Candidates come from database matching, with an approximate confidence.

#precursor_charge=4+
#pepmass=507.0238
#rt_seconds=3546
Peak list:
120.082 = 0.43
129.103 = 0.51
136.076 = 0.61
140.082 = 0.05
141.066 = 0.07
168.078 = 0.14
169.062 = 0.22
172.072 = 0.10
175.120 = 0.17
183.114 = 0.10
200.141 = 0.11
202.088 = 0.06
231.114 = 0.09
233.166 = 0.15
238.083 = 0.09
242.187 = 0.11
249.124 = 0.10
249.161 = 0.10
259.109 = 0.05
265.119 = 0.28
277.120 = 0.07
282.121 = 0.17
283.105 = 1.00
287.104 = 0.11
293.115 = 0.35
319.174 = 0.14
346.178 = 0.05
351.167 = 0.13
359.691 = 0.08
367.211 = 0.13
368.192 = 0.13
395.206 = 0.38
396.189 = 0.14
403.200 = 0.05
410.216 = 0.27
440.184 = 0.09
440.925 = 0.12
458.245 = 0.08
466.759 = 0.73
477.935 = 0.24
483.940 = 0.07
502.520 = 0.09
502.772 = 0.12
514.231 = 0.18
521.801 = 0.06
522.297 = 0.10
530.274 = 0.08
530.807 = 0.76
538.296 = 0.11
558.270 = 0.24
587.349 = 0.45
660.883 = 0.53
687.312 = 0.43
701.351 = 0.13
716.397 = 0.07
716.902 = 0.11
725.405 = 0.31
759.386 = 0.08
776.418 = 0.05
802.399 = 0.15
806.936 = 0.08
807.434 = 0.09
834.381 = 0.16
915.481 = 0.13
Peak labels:
y1 175.120
y3 319.174
y6(2+) 359.691
y7(2+) 410.216
y8(2+) 466.759
y9(2+) 530.807
y10(2+) 587.349
y11(2+) 660.883
y11(3+) 440.925
y12(2+) 725.405
y12(3+) 483.940
y13(2+) 806.936
y13(3+) 538.296
y4-NH3 458.245
y6-NH3 701.351
y7-NH3 802.399
y8-NH3 915.481
y9-H2O(2+) 521.801
y9-NH3(2+) 522.297
y12-H2O(2+) 716.397
b2-H2O 168.078
b2-NH3 169.062
b3-H2O 282.121
b3-NH3 283.105
b4-H2O 395.206
b4-NH3 396.189
b5-H2O 558.270
b6-H2O 687.312
b7-H2O 834.381
precursor-H2O(4+) 502.520
precursor-NH3(4+) 502.772
internal GN 172.072
internal LK 242.187
internal EF-CO 249.124
internal EF-H2O 259.109
internal YE-CO 265.119
internal EF 277.120
internal YE 293.115
internal YEF 440.184
immonium F 120.082
immonium Y 136.076
y12-H2O(2+) isotope 716.902
y13(2+) isotope 807.434
Ranking:
* QGNLYEFLKLTGWRGSR	99%
Modified residues: none
Elemental formula: C92H141N27O25
Calculated mass: 2024.0592 Da
Error: +3.4 ppm
From protein: 5'-nucleotidase domain-containing protein 3 (NT5DC3, Q86UY8)
Position in protein: 367-383
Taxon: Homo sapiens
Neutral mass: 2024.066 Da
Order taken from the database: Q1-L4, G12-R14, G15-S16

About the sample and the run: The sample was prepared from Homo sapiens. Proteins were proteolysed with trypsin. The experiment used HCD for fragmentation.